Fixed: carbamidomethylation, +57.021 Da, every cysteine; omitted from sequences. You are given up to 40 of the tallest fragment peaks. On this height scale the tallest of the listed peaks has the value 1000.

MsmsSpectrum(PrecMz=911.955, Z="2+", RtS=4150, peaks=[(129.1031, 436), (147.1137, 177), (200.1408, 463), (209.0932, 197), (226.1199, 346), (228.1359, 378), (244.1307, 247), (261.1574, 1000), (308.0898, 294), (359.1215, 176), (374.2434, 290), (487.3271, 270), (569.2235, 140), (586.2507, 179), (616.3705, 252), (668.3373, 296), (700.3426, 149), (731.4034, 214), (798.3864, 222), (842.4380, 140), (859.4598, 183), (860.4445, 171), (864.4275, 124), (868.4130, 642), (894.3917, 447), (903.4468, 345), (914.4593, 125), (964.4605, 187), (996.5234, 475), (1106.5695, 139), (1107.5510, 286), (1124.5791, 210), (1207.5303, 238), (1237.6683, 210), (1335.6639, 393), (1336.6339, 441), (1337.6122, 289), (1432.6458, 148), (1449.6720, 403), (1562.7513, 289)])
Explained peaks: y1 +K at 147.11; y2 +N at 261.16; y3 +I at 374.24; y4 +L at 487.33; y5 +E at 616.37; y6 +D at 731.40; y7 +Q at 859.46; y8 +H at 996.52; y9 +Q at 1124.58; y10 +I at 1237.67; y13++ +NDE at 798.39; b2 +NL at 228.14; b5 +NDE at 586.25; b8 +IQH at 964.46; b10 +QD at 1207.53; b12 +EL at 1449.67; b13 +I at 1562.75; y1-H2O at 129.10; y2-NH3 at 244.13; y7-NH3 at 842.44; y9-H2O at 1106.57; y9-NH3 at 1107.55; b5-NH3 at 569.22; b12-NH3 at 1432.65; a2 at 200.14; precursor-NH3++ at 903.45; NDE internal at 359.12
Match: NLNDEIQHQDELINK
Estimated confidence: 99%
Modifications: none
Chemical formula: C76H123N23O29
Explained intensity: 66%
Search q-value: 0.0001
Neutral mass: 1821.895 Da
Order not shown by the fragments: N1-L2, N3-E5

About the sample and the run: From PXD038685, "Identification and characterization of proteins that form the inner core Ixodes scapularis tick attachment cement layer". Species in the dataset: Ixodes scapularis and Oryctolagus cuniculus. Sample details: extract: urea protein extract, trypsin digest. Digestion: trypsin. What were the spectra measured on? Q Exactive HF.